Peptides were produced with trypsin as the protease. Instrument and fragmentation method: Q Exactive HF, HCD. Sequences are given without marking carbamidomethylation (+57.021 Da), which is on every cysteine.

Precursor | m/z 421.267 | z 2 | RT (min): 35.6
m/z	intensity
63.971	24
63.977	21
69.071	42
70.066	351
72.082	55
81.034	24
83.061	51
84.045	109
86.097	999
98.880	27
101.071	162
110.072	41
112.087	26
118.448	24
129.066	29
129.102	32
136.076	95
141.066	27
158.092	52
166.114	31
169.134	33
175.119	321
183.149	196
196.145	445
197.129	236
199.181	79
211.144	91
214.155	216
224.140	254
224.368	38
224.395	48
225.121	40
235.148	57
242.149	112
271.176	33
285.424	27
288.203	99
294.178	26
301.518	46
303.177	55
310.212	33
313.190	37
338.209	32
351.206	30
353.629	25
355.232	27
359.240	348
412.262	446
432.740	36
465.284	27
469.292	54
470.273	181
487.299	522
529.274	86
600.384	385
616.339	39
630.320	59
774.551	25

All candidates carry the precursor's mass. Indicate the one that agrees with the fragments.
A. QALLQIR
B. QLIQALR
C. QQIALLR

Option B, QLIQALR. Count of matched b and y ions: 3 for A, 7 for B and 2 for C.

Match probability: 99%
Labelled peaks:
y1	175.119
y2	288.203
y3	359.240
y4	487.299
y5	600.384
b2	242.149
b3	355.232
y1-NH3	158.092
y2-NH3	271.176
y4-NH3	470.273
b2-H2O	224.140
b2-NH3	225.121
b3-NH3	338.209
b4-H2O	465.284
a1	101.071
a2	214.155
precursor-H2O²⁺	412.262
immonium Q-NH3	84.045
immonium L/I	86.097
immonium R-NH3	112.087